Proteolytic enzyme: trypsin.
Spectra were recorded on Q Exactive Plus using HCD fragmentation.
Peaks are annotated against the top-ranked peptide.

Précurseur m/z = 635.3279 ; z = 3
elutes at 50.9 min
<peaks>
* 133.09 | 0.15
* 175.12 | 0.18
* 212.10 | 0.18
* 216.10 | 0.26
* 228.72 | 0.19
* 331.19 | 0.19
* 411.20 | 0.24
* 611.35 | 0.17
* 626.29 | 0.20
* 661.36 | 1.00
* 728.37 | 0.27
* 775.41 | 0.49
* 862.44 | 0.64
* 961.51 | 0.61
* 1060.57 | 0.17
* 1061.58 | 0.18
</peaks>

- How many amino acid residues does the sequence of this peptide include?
  17 residues.

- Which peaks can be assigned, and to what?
  661.36: y5; 862.44: y7; 961.51: y8; 775.41: y6; 216.10: b2; 411.20: int PNAQ; 626.29: b6; 331.19: y5^2; 175.12: y1; 1061.58: y9+i; 212.10: int NP; 1060.57: y9

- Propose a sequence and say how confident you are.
  TNPNAQFAVVSNPEFLR (confidence 99%)

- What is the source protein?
  UDP-glucose 6-dehydrogenase (CCNA_02464, A0A0H3C951), residues 138 to 154.

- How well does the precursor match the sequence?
  Calculated m/z: 635.3269; error: +1.6 ppm.

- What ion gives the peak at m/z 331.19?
  Identity of m/z 331.19: y5^2 - the last 5 residues (PEFLR), charge 2+.

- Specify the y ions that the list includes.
  y1, y5, y6, y7, y8 and y9.